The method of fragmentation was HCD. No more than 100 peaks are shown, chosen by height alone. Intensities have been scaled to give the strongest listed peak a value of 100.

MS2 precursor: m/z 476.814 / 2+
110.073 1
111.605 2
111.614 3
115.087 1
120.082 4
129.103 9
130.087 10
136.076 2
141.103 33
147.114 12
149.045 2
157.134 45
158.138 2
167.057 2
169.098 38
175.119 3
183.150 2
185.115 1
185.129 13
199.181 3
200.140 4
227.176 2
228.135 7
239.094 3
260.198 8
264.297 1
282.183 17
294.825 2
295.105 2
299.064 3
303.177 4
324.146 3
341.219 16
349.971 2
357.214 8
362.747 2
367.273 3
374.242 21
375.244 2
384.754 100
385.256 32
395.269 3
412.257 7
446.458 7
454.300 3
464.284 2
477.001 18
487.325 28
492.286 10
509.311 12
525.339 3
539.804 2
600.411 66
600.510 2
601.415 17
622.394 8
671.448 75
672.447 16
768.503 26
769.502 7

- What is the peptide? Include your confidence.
  ALPALINIK, very strong, 99%

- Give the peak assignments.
  147.114 -> y1, 260.198 -> y2, 374.242 -> y3, 487.325 -> y4, 600.411 -> y5, 671.448 -> y6, 768.503 -> y7, 384.754 -> y7^2+, 185.129 -> b2, 282.183 -> b3, 129.103 -> y1-H2O, 130.087 -> y1-NH3, 357.214 -> y3-NH3, 157.134 -> a2, 141.103 -> int PA-CO, 169.098 -> int PA, 199.181 -> int LI-CO, 200.140 -> int IN-CO, 227.176 -> int LI, 228.135 -> int IN, 341.219 -> int LIN, 395.269 -> int LPAL, 412.257 -> int ALIN, 509.311 -> int PALIN, 622.394 -> int PALINI, 158.138 -> a2 13C, 375.244 -> y3 13C, 385.256 -> y7^2+ 13C, 601.415 -> y5 13C, 672.447 -> y6 13C, 769.502 -> y7 13C

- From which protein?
  E3 ubiquitin-protein transferase RMND5A (RMND5A, Q9H871), residues 292 to 300.